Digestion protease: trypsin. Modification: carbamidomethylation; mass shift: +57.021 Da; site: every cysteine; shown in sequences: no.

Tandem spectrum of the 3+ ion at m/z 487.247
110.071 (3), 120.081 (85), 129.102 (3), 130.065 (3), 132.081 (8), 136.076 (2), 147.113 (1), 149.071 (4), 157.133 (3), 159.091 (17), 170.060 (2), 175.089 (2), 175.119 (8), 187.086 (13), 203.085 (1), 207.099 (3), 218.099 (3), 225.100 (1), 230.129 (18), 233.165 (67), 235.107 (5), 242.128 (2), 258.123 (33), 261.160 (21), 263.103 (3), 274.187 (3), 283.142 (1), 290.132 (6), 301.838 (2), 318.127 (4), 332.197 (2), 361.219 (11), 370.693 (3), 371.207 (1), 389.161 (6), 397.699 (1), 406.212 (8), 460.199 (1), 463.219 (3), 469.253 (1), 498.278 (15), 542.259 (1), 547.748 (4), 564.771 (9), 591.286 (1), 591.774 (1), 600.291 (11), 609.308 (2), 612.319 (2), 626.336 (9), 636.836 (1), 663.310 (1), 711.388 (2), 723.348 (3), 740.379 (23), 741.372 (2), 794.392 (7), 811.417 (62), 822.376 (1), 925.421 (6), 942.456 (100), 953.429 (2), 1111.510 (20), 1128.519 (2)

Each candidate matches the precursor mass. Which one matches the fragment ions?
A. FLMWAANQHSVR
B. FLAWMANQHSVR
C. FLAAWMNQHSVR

Candidate B.

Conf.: 0.99
Interpreted peaks:
942.456	y8
120.081	imm F
233.165	a2
811.417	y7
258.123	AW internal
740.379	y6
261.160	b2
1111.510	y9-17
230.129	AW-28 internal
159.091	imm W
498.278	y4
600.291	y10^2
361.219	y3
564.771	y9^2
626.336	y5
175.119	y1
406.212	y7^2
794.392	y7-17
389.161	AWM internal
290.132	WM-28 internal
318.127	WM internal
370.693	y6^2
274.187	y2
463.219	y8-17^2
110.071	imm H
723.348	y6-17
332.197	b3
609.308	y5-17
175.089	MA-28 internal
397.699	y7-17^2
591.774	y10-17^2
460.199	AWMA internal
591.286	y10-18^2
371.207	LAW internal
225.100	HS internal
203.085	MA internal